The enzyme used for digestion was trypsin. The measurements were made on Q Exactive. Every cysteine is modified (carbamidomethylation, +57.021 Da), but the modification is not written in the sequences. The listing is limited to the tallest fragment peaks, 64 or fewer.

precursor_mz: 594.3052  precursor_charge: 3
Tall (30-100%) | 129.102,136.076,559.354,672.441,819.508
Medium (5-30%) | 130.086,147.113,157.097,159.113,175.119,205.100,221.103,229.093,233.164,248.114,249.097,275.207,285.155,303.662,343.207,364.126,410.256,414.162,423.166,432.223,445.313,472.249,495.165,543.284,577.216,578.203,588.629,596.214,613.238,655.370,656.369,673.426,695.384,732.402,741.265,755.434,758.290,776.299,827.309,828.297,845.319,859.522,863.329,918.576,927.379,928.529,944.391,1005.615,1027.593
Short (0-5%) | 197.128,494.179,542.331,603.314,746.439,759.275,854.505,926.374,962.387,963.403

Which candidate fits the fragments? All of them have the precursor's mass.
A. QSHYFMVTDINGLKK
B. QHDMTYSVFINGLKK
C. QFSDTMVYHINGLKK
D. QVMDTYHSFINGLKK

Choice B, QHDMTYSVFINGLKK.

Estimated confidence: 0.99
Peak annotations:
ion	m/z
y1 +K	147.113
y2 +K	275.207
y4 +GL	445.313
y5 +N	559.354
y6 +I	672.441
y7 +F	819.508
y7^2	410.256
y8 +V	918.576
y9 +S	1005.615
b5	613.238
b6 +Y	776.299
b7 +S	863.329
b8 +V	962.387
y1-H2O	129.102
y1-NH3	130.086
y5-NH3	542.331
b2-H2O	248.114
b2-NH3	249.097
b3-NH3	364.126
b4-H2O	494.179
b4-NH3	495.165
b5-NH3	596.214
b6-H2O	758.290
b6-NH3	759.275
b7-H2O	845.319
b7-H2O^2	423.166
b8-H2O	944.391
precursor-NH3^3	588.629
ING internal	285.155
FING internal	432.223
imm Y	136.076